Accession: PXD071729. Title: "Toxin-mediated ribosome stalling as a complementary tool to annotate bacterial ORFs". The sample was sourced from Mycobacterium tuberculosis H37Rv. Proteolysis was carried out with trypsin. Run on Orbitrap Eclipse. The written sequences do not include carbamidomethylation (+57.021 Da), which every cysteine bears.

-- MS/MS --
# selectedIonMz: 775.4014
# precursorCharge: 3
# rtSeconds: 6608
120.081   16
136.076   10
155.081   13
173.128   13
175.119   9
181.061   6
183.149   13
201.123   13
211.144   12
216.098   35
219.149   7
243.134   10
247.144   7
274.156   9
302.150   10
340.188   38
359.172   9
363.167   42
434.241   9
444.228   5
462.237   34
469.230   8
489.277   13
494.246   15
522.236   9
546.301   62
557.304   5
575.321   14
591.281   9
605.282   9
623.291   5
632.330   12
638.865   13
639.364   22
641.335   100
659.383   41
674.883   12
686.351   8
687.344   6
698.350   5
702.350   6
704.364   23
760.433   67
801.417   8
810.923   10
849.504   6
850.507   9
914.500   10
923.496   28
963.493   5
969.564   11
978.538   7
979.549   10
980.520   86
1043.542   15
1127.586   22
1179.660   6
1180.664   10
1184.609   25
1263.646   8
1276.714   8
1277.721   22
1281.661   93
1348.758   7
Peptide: SQFVIEPLEPGFGYTLGNSLR 0.99
PTMs: none
Calculated monoisotopic mass: 2323.1848 Da
Error: -1.1 ppm
Intensity explained: 82%
Cleavages seen: 17 of 20
Taxon: Mycobacterium tuberculosis
Observed mass: 2323.182 Da
Marked peaks:
y1	175.119
y4	489.277
y5	546.301
y6	659.383
y7	760.433
y8	923.496
y9	980.520
y10	1127.586
y11	1184.609
y12	1281.661
y12^2	641.335
y15^2	810.923
b2	216.098
b3	363.167
b4	462.237
b5	575.321
b6	704.364
b7	801.417
b8	914.500
b9	1043.542
y9-17	963.493
y12-18	1263.646
y12-18^2	632.330
b4-18	444.228
b5-18	557.304
b6-18	686.351
a4	434.241
internal PG	155.081
internal SL-28	173.128
internal PL-28	183.149
internal SL	201.123
internal PL	211.144
internal FV-28	219.149
internal IE	243.134
internal FV	247.144
internal PGF	302.150
internal IEP	340.188
internal PGFG	359.172
internal EPLE	469.230
internal PGFGY	522.236
immonium F	120.081
immonium Y	136.076